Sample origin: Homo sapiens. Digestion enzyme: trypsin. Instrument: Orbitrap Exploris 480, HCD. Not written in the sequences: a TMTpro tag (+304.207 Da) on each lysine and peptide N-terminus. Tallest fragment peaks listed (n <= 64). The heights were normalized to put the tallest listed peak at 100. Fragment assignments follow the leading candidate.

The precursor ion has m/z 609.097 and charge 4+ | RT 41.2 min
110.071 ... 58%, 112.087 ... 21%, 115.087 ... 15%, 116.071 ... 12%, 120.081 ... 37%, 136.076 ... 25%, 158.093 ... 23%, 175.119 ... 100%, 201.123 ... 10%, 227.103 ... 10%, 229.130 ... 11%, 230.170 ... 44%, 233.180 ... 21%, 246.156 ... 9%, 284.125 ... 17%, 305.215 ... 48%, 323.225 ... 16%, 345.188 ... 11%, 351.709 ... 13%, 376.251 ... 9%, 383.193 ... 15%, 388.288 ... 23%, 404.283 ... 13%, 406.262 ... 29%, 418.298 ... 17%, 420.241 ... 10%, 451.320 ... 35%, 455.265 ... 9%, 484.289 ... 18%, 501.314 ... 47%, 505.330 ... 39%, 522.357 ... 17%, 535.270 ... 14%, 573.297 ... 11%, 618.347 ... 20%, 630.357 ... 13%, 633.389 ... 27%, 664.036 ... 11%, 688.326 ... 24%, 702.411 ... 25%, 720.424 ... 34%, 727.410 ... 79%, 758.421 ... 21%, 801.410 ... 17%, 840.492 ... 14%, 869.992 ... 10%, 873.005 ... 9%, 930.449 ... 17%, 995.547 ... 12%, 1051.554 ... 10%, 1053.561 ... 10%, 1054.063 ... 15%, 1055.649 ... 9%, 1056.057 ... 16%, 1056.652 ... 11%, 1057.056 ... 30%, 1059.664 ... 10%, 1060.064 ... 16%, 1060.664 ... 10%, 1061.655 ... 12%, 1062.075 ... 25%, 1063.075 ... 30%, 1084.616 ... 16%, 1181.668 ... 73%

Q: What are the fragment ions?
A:
R-NH3 immonium	112.087
F immonium	120.081
y_1-NH3+	158.093
y_1+	175.119
y_2-NH3+	229.130
y_2+	246.156
int. PEG	284.125
tag ion	305.215
int. PEGV	383.193
b_1+	420.241
int. PPFI	455.265
b_3++	484.289
y_5+	501.314
b_2+	535.270
b_5-NH3++	618.347
y_6+	630.357
b_12+++	664.036
y_7+	727.410
y_8+	840.492
b_12++	995.547
y_10+	1084.616
y_11+	1181.668

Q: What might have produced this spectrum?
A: DDKERPPFIPEGVVAR, 99%

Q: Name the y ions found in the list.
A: y1, y2, y5, y6, y7, y8, y10 and y11.